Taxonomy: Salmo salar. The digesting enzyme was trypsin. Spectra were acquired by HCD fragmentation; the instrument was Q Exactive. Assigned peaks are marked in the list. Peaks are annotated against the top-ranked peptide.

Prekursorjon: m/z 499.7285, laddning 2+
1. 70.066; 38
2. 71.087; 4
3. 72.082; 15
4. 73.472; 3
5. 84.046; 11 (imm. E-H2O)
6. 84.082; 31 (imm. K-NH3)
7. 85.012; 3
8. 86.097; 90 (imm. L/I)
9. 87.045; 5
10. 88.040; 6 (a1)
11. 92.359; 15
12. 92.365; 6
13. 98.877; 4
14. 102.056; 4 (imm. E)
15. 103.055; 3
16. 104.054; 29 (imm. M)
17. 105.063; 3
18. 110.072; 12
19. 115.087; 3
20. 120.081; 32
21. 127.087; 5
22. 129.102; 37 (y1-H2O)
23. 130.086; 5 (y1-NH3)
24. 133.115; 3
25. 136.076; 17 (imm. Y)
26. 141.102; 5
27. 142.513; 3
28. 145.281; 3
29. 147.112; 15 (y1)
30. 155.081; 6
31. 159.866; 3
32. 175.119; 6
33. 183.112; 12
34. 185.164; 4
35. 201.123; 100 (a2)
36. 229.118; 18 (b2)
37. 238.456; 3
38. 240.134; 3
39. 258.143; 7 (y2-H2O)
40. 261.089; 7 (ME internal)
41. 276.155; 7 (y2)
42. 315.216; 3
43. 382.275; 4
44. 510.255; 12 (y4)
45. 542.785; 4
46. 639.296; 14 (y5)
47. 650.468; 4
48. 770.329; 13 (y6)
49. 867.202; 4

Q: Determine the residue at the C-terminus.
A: Lysine, symbol K.

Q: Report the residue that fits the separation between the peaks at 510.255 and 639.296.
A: The gap equals 129.041 and corresponds to glutamate (E), which has a residue mass of 129.043.

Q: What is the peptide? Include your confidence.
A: DLMEYAEK
Match confidence: 99%